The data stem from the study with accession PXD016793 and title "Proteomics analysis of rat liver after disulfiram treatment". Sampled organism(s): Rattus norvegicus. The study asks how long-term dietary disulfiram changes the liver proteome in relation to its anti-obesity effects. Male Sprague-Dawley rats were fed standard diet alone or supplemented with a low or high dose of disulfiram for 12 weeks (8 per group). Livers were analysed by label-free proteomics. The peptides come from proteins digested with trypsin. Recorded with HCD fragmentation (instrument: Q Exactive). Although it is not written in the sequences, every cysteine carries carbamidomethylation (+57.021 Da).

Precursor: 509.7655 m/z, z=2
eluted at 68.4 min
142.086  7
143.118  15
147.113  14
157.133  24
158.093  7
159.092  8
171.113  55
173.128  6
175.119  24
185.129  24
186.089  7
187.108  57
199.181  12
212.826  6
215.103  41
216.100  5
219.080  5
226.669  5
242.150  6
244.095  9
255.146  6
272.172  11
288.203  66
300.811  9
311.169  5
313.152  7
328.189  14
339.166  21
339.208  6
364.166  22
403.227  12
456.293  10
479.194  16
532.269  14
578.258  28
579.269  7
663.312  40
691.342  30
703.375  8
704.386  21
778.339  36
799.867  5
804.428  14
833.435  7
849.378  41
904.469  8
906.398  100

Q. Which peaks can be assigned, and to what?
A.
y(1) +K: 147.113
y(3) +CG: 364.166
y(4) +D: 479.194
y(5) +V: 578.258
y(6) +I: 691.342
y(7) +I: 804.428
b(2) +DV: 215.103
b(3) +I: 328.189
a(2): 187.108

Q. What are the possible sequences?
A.
1) DVIIVDCGK (99%)
Probable co-eluting peptide: LGADMEDLR, 2+, precursor 510.25. Ions: b(2) 171.113, y(1) 175.119, b(3) 242.150, y(2) 288.203, y(3) 403.227, y(4) 532.269, y(5) 663.312, y(6) 778.339, y(7) 849.378, y(8) 906.398